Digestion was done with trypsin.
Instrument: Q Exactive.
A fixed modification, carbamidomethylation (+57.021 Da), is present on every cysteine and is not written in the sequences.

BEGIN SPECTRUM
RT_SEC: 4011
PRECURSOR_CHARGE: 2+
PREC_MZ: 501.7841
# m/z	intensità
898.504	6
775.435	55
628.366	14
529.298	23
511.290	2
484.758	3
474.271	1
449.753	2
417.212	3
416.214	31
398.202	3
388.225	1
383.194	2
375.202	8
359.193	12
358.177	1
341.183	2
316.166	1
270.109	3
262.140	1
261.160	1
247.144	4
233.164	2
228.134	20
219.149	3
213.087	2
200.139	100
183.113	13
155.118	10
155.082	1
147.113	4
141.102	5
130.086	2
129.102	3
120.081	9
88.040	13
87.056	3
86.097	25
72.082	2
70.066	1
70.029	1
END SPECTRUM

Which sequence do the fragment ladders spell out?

Charge 2+ and m/z 501.7841 put the neutral mass of the precursor at 1001.554 Da.

From a start of water plus a proton (19.018), the y ions read from the C-terminal end:
y1 147.113: +128.095 = K
y2 262.140: +115.027 = D
y3 359.193: +97.053 = P
y4 416.214: +57.021 = G
y5 529.298: +113.084 = L/I
y6 628.366: +99.068 = V
y7 775.435: +147.069 = F
Last y -> MH+ (whole peptide): 227.13 = a gap that fits A + R, or L/I + N, or Q + V (order open)

b series read N-terminus first; origin at a proton (1.007):
b2 228.134: +227.127 = a gap that fits A + R, or L/I + N, or Q + V (order open)
b3 375.202: +147.068 = F
b4 474.271: +99.069 = V

From these steps alone: <gap 227.127>FVLGPDK. L stands for leucine or isoleucine, which have the same mass.

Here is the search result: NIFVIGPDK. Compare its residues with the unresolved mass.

The gap of 227.127 is NI, calculated 227.127.
Total: 1001.555 Da calculated, 1001.554 Da from the precursor.

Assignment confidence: 99%
Explained peaks:
70.066	imm P
72.082	imm V
86.097	imm L/I
87.056	a(1)
88.040	imm D
120.081	imm F
129.102	y(1)-H2O
130.086	y(1)-NH3
147.113	y(1)
155.082	internal GP
200.139	a(2)
213.087	internal PD
219.149	internal FV-CO
228.134	b(2)
233.164	internal IF-CO
247.144	internal FV
261.160	internal IF
262.140	y(2)
270.109	internal GPD
341.183	y(3)-H2O
358.177	b(3)-NH3
359.193	y(3)
375.202	b(3)
383.194	internal IGPD
388.225	y(7)++
398.202	y(4)-H2O
416.214	y(4)
474.271	b(4)
511.290	y(5)-H2O
529.298	y(5)
628.366	y(6)
775.435	y(7)